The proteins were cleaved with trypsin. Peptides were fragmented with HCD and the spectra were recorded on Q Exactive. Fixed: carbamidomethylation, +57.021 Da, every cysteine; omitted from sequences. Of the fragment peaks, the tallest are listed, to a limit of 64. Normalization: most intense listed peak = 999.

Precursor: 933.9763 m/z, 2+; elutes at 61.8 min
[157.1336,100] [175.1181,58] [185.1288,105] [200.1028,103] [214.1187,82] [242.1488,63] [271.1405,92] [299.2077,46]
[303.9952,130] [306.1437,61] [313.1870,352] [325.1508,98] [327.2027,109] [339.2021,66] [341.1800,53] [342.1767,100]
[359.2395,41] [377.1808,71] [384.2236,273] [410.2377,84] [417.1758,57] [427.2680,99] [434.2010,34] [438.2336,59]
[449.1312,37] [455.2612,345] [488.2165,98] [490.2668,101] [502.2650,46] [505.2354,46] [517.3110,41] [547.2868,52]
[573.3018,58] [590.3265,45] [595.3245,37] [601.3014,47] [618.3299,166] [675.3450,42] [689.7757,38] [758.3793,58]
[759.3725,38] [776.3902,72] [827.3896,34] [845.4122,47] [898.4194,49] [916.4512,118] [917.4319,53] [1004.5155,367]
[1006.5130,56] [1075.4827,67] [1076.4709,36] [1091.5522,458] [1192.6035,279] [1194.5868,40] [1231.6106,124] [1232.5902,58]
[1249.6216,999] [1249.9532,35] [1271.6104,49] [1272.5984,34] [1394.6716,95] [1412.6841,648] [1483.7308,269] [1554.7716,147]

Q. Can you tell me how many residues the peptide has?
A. 19 residues long.

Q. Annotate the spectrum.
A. 175.1181 y1 +R, 359.2395 y3 +AL, 517.3110 y5 +SA, 1004.5155 y10, 1091.5522 y11 +S, 1192.6035 y12 +T, 1249.6216 y13 +G, 1412.6841 y14 +Y, 1483.7308 y15 +A, 1554.7716 y16 +A, 185.1288 b2 +AL, 313.1870 b3 +Q, 384.2236 b4 +A, 455.2612 b5 +A, 618.3299 b6 +Y, 675.3450 b7 +G, 776.3902 b8 +T, 1231.6106 y13-H2O, 1232.5902 y13-NH3, 1394.6716 y14-H2O, 438.2336 b5-NH3, 601.3014 b6-NH3, 758.3793 b8-H2O, 759.3725 b8-NH3, 845.4122 b9-H2O, 916.4512 b10-H2O, 917.4319 b10-NH3, 157.1336 a2, 427.2680 a5, 590.3265 a6, 200.1028 int(QA), 242.1488 int(LQ), 271.1405 int(QAA), 306.1437 int(AAY), 434.2010 int(QAAY)

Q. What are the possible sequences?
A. ALQAAYGTSAPSMTSAALR (prob. 99%)

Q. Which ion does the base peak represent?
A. At m/z 1249.6216: y13, corresponding to the last 13 residues (GTSAPSMTSAALR), charge 1+.

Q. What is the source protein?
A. Aldo-keto reductase family 7 member A2 (AKR7A2, A0AAA9S338), residues 398 to 416.